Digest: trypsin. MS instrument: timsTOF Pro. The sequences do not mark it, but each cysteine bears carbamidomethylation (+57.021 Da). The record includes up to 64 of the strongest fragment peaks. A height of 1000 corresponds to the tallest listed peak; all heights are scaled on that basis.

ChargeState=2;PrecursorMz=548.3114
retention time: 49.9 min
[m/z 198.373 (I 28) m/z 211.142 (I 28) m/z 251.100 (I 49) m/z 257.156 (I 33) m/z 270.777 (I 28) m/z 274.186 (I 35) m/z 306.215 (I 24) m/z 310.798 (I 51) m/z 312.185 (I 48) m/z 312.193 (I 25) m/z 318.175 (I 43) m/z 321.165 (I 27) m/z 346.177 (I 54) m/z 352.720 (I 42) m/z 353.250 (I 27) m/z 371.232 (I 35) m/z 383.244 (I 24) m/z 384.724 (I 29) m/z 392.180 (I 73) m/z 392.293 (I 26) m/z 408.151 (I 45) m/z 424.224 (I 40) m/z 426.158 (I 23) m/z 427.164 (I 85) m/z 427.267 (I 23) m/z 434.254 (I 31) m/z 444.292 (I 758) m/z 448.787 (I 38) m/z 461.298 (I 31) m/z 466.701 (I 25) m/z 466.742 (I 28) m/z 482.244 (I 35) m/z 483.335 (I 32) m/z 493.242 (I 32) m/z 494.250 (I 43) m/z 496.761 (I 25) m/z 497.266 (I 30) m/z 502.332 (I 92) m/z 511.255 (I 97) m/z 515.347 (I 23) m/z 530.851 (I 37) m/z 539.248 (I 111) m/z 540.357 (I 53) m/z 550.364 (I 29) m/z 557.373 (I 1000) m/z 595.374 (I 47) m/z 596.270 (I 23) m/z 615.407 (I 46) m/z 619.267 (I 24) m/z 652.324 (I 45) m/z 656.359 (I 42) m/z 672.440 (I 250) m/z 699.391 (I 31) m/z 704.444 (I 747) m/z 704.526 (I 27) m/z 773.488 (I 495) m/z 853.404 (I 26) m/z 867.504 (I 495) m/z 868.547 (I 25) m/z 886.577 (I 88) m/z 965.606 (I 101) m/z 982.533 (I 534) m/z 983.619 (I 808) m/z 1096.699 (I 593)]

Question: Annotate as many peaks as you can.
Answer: 274.186 [y2 +VR], 444.292 [y4 +GI], 557.373 [y5 +L], 704.444 [y6 +F], 352.720 [y6^2+], 867.504 [y7 +Y], 434.254 [y7^2+], 982.533 [y8 +D], 392.180 [b3 +LDY], 539.248 [b4 +F], 652.324 [b5 +L], 257.156 [y2-17], 427.267 [y4-17], 511.255 [a4], 424.224 [YFL internal]

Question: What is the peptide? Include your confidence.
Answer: {"LDYFLGIVR": 0.99}
Probable second peptide in the scan: LPLTGLILTR (2+), giving 211.142 [b2], 502.332 [y4], 595.374 [b6], 672.440 [y6], 773.488 [y7], 983.619 [y9]